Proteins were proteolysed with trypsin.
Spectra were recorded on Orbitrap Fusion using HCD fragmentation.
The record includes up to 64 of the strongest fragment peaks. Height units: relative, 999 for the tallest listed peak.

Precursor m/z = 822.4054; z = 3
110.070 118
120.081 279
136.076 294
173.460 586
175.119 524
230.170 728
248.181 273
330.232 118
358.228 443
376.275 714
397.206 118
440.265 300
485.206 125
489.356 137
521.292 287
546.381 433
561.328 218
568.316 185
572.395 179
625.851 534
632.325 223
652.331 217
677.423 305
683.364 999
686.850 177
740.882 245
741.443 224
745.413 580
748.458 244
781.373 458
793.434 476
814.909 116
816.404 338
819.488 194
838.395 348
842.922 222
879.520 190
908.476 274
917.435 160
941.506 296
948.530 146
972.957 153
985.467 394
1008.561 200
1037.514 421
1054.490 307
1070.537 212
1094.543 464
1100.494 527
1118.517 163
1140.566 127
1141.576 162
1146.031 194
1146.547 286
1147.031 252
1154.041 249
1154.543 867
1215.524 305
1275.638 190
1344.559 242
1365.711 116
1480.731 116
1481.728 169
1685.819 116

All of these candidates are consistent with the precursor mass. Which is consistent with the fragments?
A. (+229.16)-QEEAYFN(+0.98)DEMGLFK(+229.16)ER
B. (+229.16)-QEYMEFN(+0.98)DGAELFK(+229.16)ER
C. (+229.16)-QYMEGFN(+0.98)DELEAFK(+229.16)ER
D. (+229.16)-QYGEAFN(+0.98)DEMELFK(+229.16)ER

Result: C, (+229.16)-QYMEGFN(+0.98)DELEAFK(+229.16)ER.

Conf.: confident, 99%
Peak identities:
120.081: immonium F
136.076: immonium Y
175.119: y1
230.170: whole tag
330.232: a1
358.228: b1
440.265: y5++
521.292: b2
561.328: y7++
625.851: y8++
652.331: b3
683.364: y9++
740.882: y10++
781.373: b4
816.404: prec-H2O+++
838.395: b5
842.922: y12++
879.520: y5
972.957: y14++
985.467: b6
1008.561: y6
1054.490: y15++
1100.494: b7
1215.524: b8
1344.559: b9
1365.711: y9
1480.731: y10
1481.728: y10 iso1